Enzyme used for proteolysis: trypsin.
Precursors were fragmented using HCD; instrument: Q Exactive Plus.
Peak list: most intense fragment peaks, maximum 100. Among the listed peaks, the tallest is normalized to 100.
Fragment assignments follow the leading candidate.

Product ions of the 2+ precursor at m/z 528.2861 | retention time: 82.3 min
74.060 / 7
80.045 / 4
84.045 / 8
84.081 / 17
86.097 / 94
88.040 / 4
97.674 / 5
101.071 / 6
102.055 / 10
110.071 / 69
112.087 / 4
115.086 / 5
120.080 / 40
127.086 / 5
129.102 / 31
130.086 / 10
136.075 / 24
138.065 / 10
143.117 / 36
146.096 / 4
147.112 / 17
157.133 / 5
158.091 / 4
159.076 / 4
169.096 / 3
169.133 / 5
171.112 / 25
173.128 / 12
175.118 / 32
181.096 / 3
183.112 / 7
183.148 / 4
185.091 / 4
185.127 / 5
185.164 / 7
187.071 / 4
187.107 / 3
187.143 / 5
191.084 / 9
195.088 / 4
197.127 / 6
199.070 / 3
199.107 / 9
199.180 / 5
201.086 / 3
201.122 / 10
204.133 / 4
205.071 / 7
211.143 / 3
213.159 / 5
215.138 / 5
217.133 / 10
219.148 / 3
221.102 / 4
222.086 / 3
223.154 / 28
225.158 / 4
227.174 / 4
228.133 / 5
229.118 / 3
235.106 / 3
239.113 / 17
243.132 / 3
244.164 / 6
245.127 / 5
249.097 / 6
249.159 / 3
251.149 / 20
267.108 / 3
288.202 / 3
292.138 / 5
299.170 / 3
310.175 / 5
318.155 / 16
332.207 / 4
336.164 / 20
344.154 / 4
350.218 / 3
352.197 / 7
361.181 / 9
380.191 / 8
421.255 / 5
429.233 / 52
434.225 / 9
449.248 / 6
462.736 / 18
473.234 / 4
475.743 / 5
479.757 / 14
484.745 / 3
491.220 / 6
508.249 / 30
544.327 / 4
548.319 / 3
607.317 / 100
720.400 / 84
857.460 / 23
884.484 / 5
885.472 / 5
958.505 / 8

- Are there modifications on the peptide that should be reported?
  None to report.

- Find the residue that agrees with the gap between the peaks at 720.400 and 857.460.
  With a residue mass of 137.059, histidine (H) matches the gap of 137.060.

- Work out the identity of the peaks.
  - y1 +R, 175.118
- y3 +GE, 361.181
- y4 +F, 508.249
- y5 +V, 607.317
- y6 +I, 720.400
- y7 +H, 857.460
- y7++, 429.233
- y8 +T, 958.505
- y8++, 479.757
- b2 +PT, 199.107
- b3 +H, 336.164
- b4 +I, 449.248
- b5 +V, 548.319
- y1-NH3, 158.091
- y3-NH3, 344.154
- y4-NH3, 491.220
- b2-H2O, 181.096
- b3-H2O, 318.155
- a2, 171.112
- a4, 421.255
- int GE-CO, 159.076
- int IV-CO, 185.164
- int GE, 187.071
- int IV, 213.159
- int TH-H2O, 221.102
- int HI-CO, 223.154
- int TH, 239.113
- int HI, 251.149
- int HIV, 350.218
- int THI, 352.197
- immonium T, 74.060
- immonium E-H2O, 84.045
- immonium L/I, 86.097
- immonium E, 102.055
- immonium H, 110.071
- immonium R-NH3, 112.087
- immonium F, 120.080

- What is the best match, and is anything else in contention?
  PTHIVFGER
Confidence in the match: confident, 99%